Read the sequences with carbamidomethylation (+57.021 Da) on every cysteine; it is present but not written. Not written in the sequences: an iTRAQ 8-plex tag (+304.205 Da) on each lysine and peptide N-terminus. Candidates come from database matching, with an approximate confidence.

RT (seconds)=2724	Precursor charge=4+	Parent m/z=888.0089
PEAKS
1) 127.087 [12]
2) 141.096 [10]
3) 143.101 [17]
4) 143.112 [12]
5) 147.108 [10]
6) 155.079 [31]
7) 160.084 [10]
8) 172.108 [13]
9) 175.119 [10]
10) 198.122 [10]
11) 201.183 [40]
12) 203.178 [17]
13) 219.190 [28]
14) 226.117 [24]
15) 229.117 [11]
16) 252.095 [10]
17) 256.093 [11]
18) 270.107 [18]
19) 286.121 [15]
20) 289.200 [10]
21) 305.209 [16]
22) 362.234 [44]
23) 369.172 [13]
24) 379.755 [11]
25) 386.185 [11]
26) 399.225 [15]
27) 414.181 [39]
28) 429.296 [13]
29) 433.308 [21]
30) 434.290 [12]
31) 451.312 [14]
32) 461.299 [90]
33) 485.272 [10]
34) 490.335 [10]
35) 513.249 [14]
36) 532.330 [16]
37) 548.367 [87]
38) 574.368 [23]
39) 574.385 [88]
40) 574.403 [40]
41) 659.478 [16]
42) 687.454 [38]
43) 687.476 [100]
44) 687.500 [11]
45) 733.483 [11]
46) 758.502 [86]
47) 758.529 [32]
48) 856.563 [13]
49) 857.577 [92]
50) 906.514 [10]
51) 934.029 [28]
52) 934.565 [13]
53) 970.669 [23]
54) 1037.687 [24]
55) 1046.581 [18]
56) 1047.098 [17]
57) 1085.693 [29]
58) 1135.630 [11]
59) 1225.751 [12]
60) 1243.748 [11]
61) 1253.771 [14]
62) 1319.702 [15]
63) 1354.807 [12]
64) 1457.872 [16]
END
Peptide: GVLIAVLDTGVDPGAPGMQVTTDGKPK - secure, 99%
Modified residues: only the fixed ones | Chemical formula: C136[13C]21H266N39[15N]3O47S | Theoretical neutral mass: 3548.0052 Da | Precursor error: +0.4 ppm | Matched intensity: 62% | Observed mass: 3548.006 Da
Peak assignments: 451.312 (y1), 548.367 (y2), 1037.687 (y4), 1253.771 (y6), 1354.807 (y7), 934.029 (y12^2+), 1046.581 (y15^2+), 362.234 (b1), 461.299 (b2), 574.385 (b3), 687.476 (b4), 758.502 (b5), 857.577 (b6), 970.669 (b7), 1085.693 (b8), 1243.748 (b10), 1457.872 (b12), 434.290 (y1-17), 1225.751 (b10-18), 433.308 (a2), 659.478 (a4), 226.117 (int PGA), 229.117 (int LD), 270.107 (int DPG), 286.121 (int PGM), 399.225 (int AVLD), 414.181 (int PGMQ), 513.249 (int PGMQV)

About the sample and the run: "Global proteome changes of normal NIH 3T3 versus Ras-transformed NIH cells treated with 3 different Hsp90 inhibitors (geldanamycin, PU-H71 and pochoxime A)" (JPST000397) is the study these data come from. Sample source (organism): Mus musculus. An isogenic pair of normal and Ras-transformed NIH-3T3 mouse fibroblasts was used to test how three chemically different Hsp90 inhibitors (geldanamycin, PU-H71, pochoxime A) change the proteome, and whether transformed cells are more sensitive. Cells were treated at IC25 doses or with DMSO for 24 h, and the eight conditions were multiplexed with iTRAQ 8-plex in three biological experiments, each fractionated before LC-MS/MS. Experimental condition: material: cultured fibroblast cells; time: 24 h treatment; medium: DMEM with 10% fetal bovine serum; mixed in run: normal NIH-3T3 and Ras-transformed NIH-3T3 cells treated with vehicle (DMSO), geldanamycin, PU-H71 or pochoxime A. Proteins were digested with trypsin. Instrument = TripleTOF 5600.